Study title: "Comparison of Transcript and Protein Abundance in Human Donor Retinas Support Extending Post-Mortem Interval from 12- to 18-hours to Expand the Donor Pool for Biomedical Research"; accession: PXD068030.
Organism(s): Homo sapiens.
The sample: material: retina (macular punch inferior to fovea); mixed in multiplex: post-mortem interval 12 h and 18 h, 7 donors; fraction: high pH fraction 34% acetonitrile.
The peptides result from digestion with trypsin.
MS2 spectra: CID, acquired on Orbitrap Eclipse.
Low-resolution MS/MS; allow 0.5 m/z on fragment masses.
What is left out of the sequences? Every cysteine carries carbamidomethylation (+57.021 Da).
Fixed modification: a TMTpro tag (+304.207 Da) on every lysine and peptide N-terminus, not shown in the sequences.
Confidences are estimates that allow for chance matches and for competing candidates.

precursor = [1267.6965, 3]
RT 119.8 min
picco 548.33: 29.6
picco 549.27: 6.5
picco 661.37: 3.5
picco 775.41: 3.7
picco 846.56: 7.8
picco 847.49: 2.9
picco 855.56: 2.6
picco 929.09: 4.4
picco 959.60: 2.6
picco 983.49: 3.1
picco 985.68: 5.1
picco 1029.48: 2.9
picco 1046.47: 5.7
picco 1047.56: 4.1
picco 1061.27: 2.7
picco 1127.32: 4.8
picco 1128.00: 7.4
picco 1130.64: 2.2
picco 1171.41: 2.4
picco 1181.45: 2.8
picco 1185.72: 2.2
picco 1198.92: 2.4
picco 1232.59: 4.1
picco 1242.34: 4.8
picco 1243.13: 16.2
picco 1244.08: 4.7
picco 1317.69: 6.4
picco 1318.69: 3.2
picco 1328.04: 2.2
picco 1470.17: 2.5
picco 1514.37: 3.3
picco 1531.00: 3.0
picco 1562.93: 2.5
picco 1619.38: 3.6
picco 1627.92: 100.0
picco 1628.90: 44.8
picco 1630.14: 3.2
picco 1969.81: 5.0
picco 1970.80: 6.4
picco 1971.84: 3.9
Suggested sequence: LEGLTDEFEELEFLSTINVGLTSIANLPK
Confidence: 90%
Calculated monoisotopic mass: 3800.0632 Da
Matched intensity: 59%
Bond coverage: 9 of 28
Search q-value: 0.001
Source protein: Acidic leucine-rich nuclear phosphoprotein 32 family member A (ANP32A, P39687)
Protein's organism: Homo sapiens
Measured neutral mass: 3800.068 Da
Order not shown by the fragments: L1-E2, G3-E9, E10-L14, S15-V19, G20-S23, P28-K29
Marked peaks:
picco 548.33: 29.6 [y2]
picco 549.27: 6.5 [y2 isotope]
picco 661.37: 3.5 [y3]
picco 775.41: 3.7 [y4]
picco 846.56: 7.8 [y5]
picco 847.49: 2.9 [y5 isotope]
picco 855.56: 2.6 [unassigned]
picco 929.09: 4.4 [unassigned]
picco 959.60: 2.6 [y6]
picco 983.49: 3.1 [unassigned]
picco 985.68: 5.1 [unassigned]
picco 1029.48: 2.9 [unassigned]
picco 1046.47: 5.7 [unassigned]
picco 1047.56: 4.1 [unassigned]
picco 1061.27: 2.7 [unassigned]
picco 1127.32: 4.8 [unassigned]
picco 1128.00: 7.4 [unassigned]
picco 1130.64: 2.2 [y8-NH3]
picco 1171.41: 2.4 [unassigned]
picco 1181.45: 2.8 [unassigned]
picco 1185.72: 2.2 [unassigned]
picco 1198.92: 2.4 [unassigned]
picco 1232.59: 4.1 [y20 2+]
picco 1242.34: 4.8 [unassigned]
picco 1243.13: 16.2 [b19 2+]
picco 1244.08: 4.7 [unassigned]
picco 1317.69: 6.4 [y10]
picco 1318.69: 3.2 [unassigned]
picco 1328.04: 2.2 [unassigned]
picco 1470.17: 2.5 [unassigned]
picco 1514.37: 3.3 [unassigned]
picco 1531.00: 3.0 [unassigned]
picco 1562.93: 2.5 [unassigned]
picco 1619.38: 3.6 [unassigned]
picco 1627.92: 100.0 [y27 2+]
picco 1628.90: 44.8 [unassigned]
picco 1630.14: 3.2 [unassigned]
picco 1969.81: 5.0 [b14]
picco 1970.80: 6.4 [b14 isotope]
picco 1971.84: 3.9 [unassigned]